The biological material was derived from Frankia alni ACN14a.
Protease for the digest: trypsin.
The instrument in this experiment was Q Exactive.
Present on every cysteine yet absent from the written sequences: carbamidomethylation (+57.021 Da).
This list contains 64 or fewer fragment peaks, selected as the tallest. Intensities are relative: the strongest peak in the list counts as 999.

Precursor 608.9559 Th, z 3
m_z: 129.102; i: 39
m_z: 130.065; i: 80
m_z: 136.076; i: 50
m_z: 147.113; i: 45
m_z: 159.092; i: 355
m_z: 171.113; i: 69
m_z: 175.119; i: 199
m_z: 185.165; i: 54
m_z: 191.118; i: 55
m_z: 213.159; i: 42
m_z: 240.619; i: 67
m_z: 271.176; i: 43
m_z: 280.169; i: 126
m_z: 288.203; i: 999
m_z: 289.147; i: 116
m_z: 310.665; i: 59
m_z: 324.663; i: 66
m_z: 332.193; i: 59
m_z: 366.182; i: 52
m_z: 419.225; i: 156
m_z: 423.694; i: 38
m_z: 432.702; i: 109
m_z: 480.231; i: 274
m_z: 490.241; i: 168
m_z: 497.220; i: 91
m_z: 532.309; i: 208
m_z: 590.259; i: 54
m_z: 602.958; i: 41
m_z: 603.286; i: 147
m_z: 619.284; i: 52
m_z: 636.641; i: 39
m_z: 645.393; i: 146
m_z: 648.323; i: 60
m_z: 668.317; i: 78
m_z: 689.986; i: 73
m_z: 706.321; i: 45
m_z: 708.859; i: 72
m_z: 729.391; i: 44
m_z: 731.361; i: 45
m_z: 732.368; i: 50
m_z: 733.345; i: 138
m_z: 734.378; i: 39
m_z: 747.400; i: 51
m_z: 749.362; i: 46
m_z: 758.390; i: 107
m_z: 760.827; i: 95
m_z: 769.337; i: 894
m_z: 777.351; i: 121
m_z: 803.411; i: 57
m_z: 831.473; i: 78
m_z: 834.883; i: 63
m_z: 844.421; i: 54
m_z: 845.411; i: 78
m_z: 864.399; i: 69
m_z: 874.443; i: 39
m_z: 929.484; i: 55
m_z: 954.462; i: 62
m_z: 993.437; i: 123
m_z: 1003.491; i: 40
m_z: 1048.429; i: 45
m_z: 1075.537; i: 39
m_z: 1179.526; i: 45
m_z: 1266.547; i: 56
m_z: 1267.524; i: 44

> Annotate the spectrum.
y1 = 175.119, y2 = 288.203, y4 2+ = 280.169, y11 2+ = 668.317, y14 2+ = 834.883, b4 = 490.241, b5 = 619.284, b6 = 706.321, b7 = 777.351, b11 = 1266.547, b13 2+ = 769.337, y2-NH3 = 271.176, y7-H2O = 844.421, y7-NH3 = 845.411, b13-NH3 2+ = 760.827, a7 = 749.362, precursor-H2O 3+ = 602.958, precursor-NH3 3+ = 603.286, Imm-W = 159.092

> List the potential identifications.
RAFDESAWSTDRDLR, 90%

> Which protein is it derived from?
Aldehyde dehydrogenase (FRAAL3552, Q0RJW5), residues 66 to 80.